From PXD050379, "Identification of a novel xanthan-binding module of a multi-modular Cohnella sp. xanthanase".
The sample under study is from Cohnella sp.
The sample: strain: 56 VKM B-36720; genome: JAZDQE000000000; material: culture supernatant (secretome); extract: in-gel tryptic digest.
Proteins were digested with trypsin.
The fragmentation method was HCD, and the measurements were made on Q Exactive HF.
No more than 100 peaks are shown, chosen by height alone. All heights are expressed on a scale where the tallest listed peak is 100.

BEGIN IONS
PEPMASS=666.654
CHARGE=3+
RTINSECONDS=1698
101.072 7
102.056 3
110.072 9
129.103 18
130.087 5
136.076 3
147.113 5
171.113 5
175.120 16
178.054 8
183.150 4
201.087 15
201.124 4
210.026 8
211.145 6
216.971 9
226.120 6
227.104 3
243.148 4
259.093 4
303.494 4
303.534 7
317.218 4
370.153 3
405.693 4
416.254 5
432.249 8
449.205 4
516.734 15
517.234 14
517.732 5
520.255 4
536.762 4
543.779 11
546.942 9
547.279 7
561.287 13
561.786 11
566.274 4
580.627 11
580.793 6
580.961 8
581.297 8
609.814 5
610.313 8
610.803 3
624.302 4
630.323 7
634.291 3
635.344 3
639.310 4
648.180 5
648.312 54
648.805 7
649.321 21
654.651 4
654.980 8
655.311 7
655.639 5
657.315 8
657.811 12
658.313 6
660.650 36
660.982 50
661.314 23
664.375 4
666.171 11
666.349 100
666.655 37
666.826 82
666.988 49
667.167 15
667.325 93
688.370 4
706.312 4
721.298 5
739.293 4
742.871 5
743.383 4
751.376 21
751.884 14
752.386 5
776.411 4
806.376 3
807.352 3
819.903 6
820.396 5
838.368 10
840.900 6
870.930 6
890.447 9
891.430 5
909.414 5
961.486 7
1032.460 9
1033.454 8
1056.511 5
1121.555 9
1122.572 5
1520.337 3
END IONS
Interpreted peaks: 175.120: y1 +R | 648.312: y5 | 776.411: y6 +K | 890.447: y7 +N | 961.486: y8 +A | 580.793: y10 2+ +AQ | 630.323: y11 2+ +V | 751.376: y14 2+ +GNA | 819.903: y15 2+ +H | 546.942: y15 3+ | 580.627: y16 3+ +T | 259.093: b2 +EE | 739.293: b7 | 370.153: b7 2+ | 838.368: b8 +V | 909.414: b9 +A | 536.762: y9-NH3 2+ | 742.871: y14-NH3 2+ | 721.298: b7-H2O | 102.056: a1 | 660.650: precursor-H2O 3+ | 660.982: precursor-NH3 3+ | 666.655: precursor 3+ | 171.113: internal-AV | 101.072: immonium Q | 110.072: immonium H | 547.279: y15 3+ isotope | 580.961: y16 3+ isotope | 581.297: y16 3+ 2nd isotope | 649.321: y5 isotope | 661.314: precursor-NH3 3+ isotope | 666.988: precursor 3+ isotope | 667.325: precursor 3+ 2nd isotope | 751.884: y14 2+ isotope | 752.386: y14 2+ 2nd isotope
Candidate: EETHGNAVAQANKPNFDR (prob. 99%)
Mods: none; Chemical formula: C83H128N28O30; Monoisotopic mass: 1996.9351 Da; Protein match: 2,3-bisphosphoglycerate-independent phosphoglycerate mutase (gpmI, A0ABT6TPW0); Order not fixed by the main ion series: G5-A7, P14-D17